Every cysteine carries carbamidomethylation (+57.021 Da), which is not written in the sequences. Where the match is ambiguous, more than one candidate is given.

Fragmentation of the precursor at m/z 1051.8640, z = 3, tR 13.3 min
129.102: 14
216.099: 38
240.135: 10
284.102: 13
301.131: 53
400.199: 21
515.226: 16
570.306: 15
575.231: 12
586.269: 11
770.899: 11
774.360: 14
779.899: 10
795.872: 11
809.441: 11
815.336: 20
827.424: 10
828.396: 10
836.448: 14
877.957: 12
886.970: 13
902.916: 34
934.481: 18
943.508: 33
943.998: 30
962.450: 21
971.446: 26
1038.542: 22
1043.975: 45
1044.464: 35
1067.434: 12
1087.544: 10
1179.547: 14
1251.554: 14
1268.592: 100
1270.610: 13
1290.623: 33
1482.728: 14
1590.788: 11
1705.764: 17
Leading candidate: SQTEEKAQGKSQKQITIPSQEQEHSQKA
P(correct): 90%
Modifications: none
Calculated mass: 3152.5698 Da
Backbone bonds with an ion: 11 of 27
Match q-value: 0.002
Source protein: Semenogelin-1 (SEMG1, P04279)
Neutral mass: 3152.570 Da
Residues whose order the peaks leave open: S1-Q2, T3-E5, K6-A7, Q8-K10, S11-Q14, S19-E21, Q22-E23, H24-A28
Peak identities: 1268.592 y11 | 216.099 b2 | 943.508 b17^2 | 943.998 b17^2 isotope | 934.481 b17-18^2 | 570.306 y5 | 1482.728 y13 | 1251.554 y11-17 | 774.360 b7 | 836.448 b15^2 | 886.970 b16^2 | 575.231 b5 | 877.957 b16-18^2 | 586.269 y10^2 | 770.899 b14-18^2 | 779.899 b14^2 | 827.424 y7 | 1087.544 b10

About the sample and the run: This one is from Homo sapiens. The digestion used chymotrypsin. Source instrument: Orbitrap Fusion Lumos.